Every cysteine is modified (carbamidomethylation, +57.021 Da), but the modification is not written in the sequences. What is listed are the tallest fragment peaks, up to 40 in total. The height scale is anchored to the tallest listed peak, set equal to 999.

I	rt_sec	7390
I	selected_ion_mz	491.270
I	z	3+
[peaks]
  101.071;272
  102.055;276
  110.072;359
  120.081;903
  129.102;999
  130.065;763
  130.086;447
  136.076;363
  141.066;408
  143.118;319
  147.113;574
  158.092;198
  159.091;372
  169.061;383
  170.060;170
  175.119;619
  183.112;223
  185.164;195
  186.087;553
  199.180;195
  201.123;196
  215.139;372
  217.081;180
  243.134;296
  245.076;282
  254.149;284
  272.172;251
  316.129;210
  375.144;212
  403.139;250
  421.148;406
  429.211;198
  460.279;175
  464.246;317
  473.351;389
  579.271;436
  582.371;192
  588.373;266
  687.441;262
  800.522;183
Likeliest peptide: ANLEDELVKEALK (secure)
Calculated monoisotopic mass: 1470.7930 Da
Backbone bonds with an ion: 6 of 12
Protein's organism: Homo sapiens
Fragment matches:
  102.055 immonium E
  129.102 y1-18
  130.086 y1-17
  147.113 y1
  158.092 a2
  169.061 b2-17
  186.087 b2
  460.279 y4
  588.373 y5
  687.441 y6
  800.522 y7

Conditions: The sample analysed here came from Homo sapiens. Experimental condition: material: peripheral blood mononuclear cells; treatment: untreated control; extract: cytoplasmic proteins; method: LC-MS/MS, Q Exactive. Ions fragmented via HCD.